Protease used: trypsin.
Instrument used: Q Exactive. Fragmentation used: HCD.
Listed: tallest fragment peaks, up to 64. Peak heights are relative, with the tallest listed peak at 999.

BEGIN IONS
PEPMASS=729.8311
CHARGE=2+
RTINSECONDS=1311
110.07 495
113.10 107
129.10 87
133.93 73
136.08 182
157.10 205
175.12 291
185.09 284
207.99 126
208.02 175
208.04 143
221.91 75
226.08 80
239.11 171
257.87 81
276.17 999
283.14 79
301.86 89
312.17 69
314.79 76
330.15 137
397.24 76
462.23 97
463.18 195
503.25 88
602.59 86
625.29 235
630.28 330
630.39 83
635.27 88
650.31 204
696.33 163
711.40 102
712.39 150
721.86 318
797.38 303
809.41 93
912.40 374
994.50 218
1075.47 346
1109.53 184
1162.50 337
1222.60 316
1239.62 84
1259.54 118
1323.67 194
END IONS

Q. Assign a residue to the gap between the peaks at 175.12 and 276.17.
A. The separation is 101.05, consistent with threonine (T) at residue mass 101.05.

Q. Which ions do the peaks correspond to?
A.
175.12 → y1
276.17 → y2
462.23 → y4
625.29 → y5
696.33 → y6
797.38 → y7
912.40 → y8
1075.47 → y9
1162.50 → y10
1259.54 → y11
630.28 → y11^2+
157.10 → internal PS-CO
185.09 → internal PS
463.18 → internal PSYD
136.08 → imm Y

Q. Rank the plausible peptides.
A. AGAPSYDTAYADTR
Est. probability: 0.99
Alternative assignments: none close

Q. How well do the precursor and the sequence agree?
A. Computed m/z 729.8284, giving +3.7 ppm error.

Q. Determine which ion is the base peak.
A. The peak at m/z 276.17 is assigned to y2, which represents the last 2 residues (TR), charge 1+.